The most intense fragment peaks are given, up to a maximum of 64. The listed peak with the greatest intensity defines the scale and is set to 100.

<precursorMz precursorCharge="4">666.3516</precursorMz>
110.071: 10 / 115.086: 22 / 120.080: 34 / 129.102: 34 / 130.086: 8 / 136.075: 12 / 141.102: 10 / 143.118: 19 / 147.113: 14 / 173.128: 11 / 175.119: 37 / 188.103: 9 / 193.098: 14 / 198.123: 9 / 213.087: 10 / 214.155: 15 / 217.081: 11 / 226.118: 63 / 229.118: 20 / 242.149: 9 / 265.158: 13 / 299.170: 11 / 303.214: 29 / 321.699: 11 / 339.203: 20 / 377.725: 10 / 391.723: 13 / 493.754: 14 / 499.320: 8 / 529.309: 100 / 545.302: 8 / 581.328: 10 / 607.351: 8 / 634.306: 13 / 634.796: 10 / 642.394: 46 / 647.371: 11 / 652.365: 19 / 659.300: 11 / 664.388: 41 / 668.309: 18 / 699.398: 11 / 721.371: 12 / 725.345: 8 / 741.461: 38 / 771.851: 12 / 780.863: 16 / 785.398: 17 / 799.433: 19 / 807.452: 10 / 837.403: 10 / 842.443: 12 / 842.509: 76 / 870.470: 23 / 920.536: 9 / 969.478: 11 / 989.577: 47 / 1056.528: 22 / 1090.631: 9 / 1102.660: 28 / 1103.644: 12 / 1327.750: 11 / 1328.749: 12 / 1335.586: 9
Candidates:
1. KKIEEAM[Oxidation]DGSETPQLFTVLPEKR (0.99)
Elemental formula: C116H192N30O39S | Error: +3.3 ppm | Matched intensity: 62% | Cleavages seen: 12 of 22 | Taxon: Homo sapiens | Observed mass: 2661.377 Da
Ion assignments:
m/z 175.119: y1 +R
m/z 303.214: y2 +K
m/z 529.309: y4 +PE
m/z 265.158: y4^2
m/z 642.394: y5 +L
m/z 321.699: y5^2
m/z 741.461: y6 +V
m/z 842.509: y7 +T
m/z 989.577: y8 +F
m/z 1102.660: y9 +L
m/z 664.388: y11^2 +PQ
m/z 129.102: b2^2 +KK
m/z 499.320: b4 +IE
m/z 699.398: b6 +EA
m/z 668.309: b12^2
m/z 780.863: b14^2 +PQ
m/z 837.403: b15^2 +L
m/z 607.351: y10-NH3^2
m/z 659.300: b12-H2O^2
m/z 771.851: b14-H2O^2
m/z 198.123: internal PQ-CO
m/z 214.155: internal QL-CO
m/z 217.081: internal SE
m/z 226.118: internal PQ
m/z 242.149: internal QL
m/z 339.203: internal PQL
m/z 120.080: imm(F)

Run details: Biological source: Homo sapiens. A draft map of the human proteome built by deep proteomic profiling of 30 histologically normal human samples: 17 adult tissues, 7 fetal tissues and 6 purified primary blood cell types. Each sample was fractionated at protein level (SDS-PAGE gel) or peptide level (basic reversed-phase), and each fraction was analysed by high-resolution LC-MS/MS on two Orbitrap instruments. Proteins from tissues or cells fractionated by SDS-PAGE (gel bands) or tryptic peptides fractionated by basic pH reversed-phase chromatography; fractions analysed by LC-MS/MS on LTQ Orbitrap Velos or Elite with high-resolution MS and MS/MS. Experimental condition: clinical group: histologically normal; time: adult; material: B cells; extract: SDS-PAGE gel protein fractionation; method: gel fractionation, LTQ Orbitrap Elite; fraction: 05. The peptides come from proteins digested with trypsin. How were the ions fragmented? By HCD.